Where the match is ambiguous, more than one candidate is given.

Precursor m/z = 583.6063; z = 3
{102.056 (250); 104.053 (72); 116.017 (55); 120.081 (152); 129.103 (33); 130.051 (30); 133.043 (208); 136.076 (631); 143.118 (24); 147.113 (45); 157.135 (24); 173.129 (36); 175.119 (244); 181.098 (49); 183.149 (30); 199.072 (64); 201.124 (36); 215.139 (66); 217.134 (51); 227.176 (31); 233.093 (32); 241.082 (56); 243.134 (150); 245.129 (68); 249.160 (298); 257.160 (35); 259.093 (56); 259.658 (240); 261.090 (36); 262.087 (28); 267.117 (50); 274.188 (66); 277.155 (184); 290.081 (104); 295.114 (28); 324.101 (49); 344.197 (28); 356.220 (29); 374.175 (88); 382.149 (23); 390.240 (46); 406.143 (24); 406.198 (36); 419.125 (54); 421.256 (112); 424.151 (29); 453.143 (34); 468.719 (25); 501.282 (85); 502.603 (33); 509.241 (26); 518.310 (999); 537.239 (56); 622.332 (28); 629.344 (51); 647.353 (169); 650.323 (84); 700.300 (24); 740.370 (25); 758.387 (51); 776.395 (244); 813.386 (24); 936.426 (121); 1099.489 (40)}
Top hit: YILEMYC(cam)EEPFVR
Probability correct: 99%
Mods: carbamidomethylation on C7; Error: +1.2 ppm; Protein: Pseudouridylate synthase 1 homolog (PUS1, Q9Y606); Protein positions: 262-274; Taxon: Homo sapiens; Measured neutral mass: 1747.797 Da; Residues the ladder does not order: Y1-I2, E4-M5
Assignments:
mz,ion
175.119,y1 +R
274.188,y2 +V
421.256,y3 +F
518.310,y4 +P
259.658,y4++
647.353,y5 +E
776.395,y6 +E
936.426,y7 +C(cam)
468.719,y7++
1099.489,y8 +Y
277.155,b2 +YI
390.240,b3 +L
650.323,b5 +EM
813.386,b6 +Y
257.160,y2-NH3
501.282,y4-NH3
629.344,y5-H2O
758.387,y6-H2O
249.160,a2
622.332,a5
215.139,internal-LE-CO
217.134,internal-PF-CO
227.176,internal-IL
241.082,internal-EE-H2O
243.134,internal-LE
245.129,internal-PF
259.093,internal-EE
261.090,internal-EM
262.087,internal-C(cam)E-CO
267.117,internal-MY-CO
290.081,internal-C(cam)E
295.114,internal-MY
324.101,internal-YC(cam)
344.197,internal-PFV
356.220,internal-ILE
374.175,internal-LEM
406.143,internal-EMY-H2O
419.125,internal-C(cam)EE
424.151,internal-EMY
453.143,internal-YC(cam)E
537.239,internal-LEMY
102.056,imm. E
104.053,imm. M
120.081,imm. F
133.043,imm. C(cam)
136.076,imm. Y

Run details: Sample organism: Homo sapiens. Sample details: material: colorectal tissue, microdissected cells (FFPE); clinical group: adenoma. Protease used: trypsin. Fragmentation was carried out by HCD.